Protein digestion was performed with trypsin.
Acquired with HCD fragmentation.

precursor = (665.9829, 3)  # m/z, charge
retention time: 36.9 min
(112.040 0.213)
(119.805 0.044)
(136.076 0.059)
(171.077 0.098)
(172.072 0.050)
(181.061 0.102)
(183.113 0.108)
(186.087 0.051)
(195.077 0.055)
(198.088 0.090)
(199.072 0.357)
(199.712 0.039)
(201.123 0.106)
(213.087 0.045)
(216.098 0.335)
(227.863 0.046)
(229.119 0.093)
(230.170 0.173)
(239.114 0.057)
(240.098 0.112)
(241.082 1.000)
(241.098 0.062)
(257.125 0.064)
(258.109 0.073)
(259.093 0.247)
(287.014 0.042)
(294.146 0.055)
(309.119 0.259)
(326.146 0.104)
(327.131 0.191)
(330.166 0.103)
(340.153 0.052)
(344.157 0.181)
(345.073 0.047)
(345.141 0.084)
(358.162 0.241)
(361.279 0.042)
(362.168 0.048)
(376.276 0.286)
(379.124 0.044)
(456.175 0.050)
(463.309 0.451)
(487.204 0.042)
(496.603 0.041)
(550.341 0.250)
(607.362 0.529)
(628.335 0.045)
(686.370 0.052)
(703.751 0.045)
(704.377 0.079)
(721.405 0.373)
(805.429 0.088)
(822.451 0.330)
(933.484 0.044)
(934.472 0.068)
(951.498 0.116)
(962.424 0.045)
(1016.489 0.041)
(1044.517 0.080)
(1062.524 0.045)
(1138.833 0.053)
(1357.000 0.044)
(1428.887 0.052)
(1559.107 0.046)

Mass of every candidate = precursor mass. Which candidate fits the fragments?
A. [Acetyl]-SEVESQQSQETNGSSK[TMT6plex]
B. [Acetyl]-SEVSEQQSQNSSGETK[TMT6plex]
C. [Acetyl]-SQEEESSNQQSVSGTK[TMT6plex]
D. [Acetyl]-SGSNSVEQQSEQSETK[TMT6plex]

Pick A, [Acetyl]-SEVESQQSQETNGSSK[TMT6plex]. Matched b and y ions: 10 for A, 4 for B, 2 for C and 1 for D.

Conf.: 0.99
Identified fragments: {"172.072": "internal NG", "198.088": "internal SQ-H2O", "201.123": "internal EV-CO", "216.098": "internal SQ", "229.119": "internal EV", "230.170": "tag ion", "240.098": "internal QE-H2O", "241.082": "b2-H2O+", "257.125": "internal QQ", "258.109": "internal QE", "259.093": "b2+", "326.146": "internal SQQ-H2O", "327.131": "internal ESQ-H2O", "330.166": "a3+", "340.153": "b3-H2O+", "344.157": "internal SQQ", "345.141": "internal ESQ", "358.162": "b3+", "376.276": "y1+", "463.309": "y2+", "487.204": "b4+", "550.341": "y3+", "607.362": "y4+", "704.377": "y5-NH3+", "721.405": "y5+", "805.429": "y6-NH3+", "822.451": "y6+", "933.484": "y7-H2O+", "934.472": "y7-NH3+", "951.498": "y7+", "1062.524": "y8-NH3+"}